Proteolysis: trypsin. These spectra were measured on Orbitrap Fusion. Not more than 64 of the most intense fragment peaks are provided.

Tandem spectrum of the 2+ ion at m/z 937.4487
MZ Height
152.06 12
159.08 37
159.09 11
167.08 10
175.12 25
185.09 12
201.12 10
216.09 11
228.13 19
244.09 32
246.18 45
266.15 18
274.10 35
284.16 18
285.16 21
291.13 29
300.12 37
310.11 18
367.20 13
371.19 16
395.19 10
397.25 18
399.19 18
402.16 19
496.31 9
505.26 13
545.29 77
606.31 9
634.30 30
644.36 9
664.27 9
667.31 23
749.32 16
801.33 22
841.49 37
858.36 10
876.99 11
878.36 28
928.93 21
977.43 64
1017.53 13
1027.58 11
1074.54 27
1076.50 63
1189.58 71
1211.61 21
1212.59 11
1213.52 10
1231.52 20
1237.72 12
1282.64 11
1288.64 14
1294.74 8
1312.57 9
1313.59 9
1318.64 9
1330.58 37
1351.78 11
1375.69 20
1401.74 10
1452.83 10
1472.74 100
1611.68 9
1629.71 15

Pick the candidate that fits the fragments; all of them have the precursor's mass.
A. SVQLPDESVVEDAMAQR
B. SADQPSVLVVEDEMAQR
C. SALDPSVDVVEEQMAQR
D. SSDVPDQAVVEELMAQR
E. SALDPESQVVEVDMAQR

Option B.

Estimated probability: 99%
Matched peaks: y1 (175.12), y4 (505.26), y5 (634.30), y6 (749.32), y7 (878.36), y8 (977.43), y9 (1076.50), y10 (1189.58), y11 (1288.64), y12 (1375.69), y13 (1472.74), b2 (159.08), b3 (274.10), b4 (402.16), prec-NH3^2 (928.93), PS-H2O internal (167.08), PS internal (185.09), DQ internal (244.09), PSV-H2O internal (266.15), PSV internal (284.16), PSVL internal (397.25), PSVLV internal (496.31)
Probable second peptide in the scan: EGYGWAHGPFEVPSDVK [z=2] - y2 (246.18), y5 (545.29), y6 (644.36), b6 (664.27), b7 (801.33), b8 (858.36), y9 (1017.53), y10 (1074.54), y12 (1282.64), b12 (1330.58)